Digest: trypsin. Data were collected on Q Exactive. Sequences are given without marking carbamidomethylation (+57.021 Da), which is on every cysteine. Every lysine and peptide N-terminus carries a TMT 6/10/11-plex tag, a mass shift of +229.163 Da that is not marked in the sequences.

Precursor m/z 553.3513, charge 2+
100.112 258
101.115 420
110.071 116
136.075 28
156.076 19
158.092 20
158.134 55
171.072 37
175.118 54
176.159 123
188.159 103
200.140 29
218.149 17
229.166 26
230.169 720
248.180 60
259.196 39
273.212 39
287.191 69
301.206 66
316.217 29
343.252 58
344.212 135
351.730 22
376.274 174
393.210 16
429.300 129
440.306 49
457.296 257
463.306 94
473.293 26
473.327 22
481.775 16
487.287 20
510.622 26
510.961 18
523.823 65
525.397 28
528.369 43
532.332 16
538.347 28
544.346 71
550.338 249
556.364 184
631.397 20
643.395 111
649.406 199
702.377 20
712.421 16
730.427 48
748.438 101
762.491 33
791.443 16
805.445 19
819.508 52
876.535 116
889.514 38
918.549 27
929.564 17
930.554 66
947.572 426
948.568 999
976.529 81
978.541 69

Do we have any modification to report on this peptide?
No, nothing to report.

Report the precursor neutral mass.
In daltons, 1104.688, from (m/z − 1.00728) × 2.

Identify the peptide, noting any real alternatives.
1. GGIVSSK | secure

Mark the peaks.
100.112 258 unknown
101.115 420 unknown
110.071 116 unknown
136.075 28 unknown
156.076 19 unknown
158.092 20 unknown
158.134 55 unknown
171.072 37 unknown
175.118 54 unknown
176.159 123 unknown
188.159 103 unknown
200.140 29 unknown
218.149 17 unknown
229.166 26 unknown
230.169 720 whole tag
248.180 60 unknown
259.196 39 a1
273.212 39 unknown
287.191 69 b1
301.206 66 unknown
316.217 29 a2
343.252 58 unknown
344.212 135 b2
351.730 22 unknown
376.274 174 y1
393.210 16 unknown
429.300 129 a3
440.306 49 unknown
457.296 257 b3
463.306 94 y2
473.293 26 unknown
473.327 22 unknown
481.775 16 unknown
487.287 20 unknown
510.622 26 unknown
510.961 18 unknown
523.823 65 unknown
525.397 28 unknown
528.369 43 a4
532.332 16 y3-H2O
538.347 28 unknown
544.346 71 precursor-H2O²⁺
550.338 249 y3
556.364 184 b4
631.397 20 y4-H2O
643.395 111 b5
649.406 199 y4
702.377 20 unknown
712.421 16 b6-H2O
730.427 48 b6
748.438 101 unknown
762.491 33 y5
791.443 16 unknown
805.445 19 unknown
819.508 52 y6
876.535 116 unknown
889.514 38 unknown
918.549 27 unknown
929.564 17 unknown
930.554 66 unknown
947.572 426 unknown
948.568 999 unknown
976.529 81 unknown
978.541 69 unknown

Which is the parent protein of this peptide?
Telomeric repeat-binding factor 2-interacting protein 1 (NEMVEDRAFT_v1g241050, A7RVV1), residues 49 to 55.

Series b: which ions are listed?
b1, b2, b3, b4, b5 and b6.

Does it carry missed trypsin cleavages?
None were missed.

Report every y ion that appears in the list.
y1, y2, y3, y4, y5 and y6.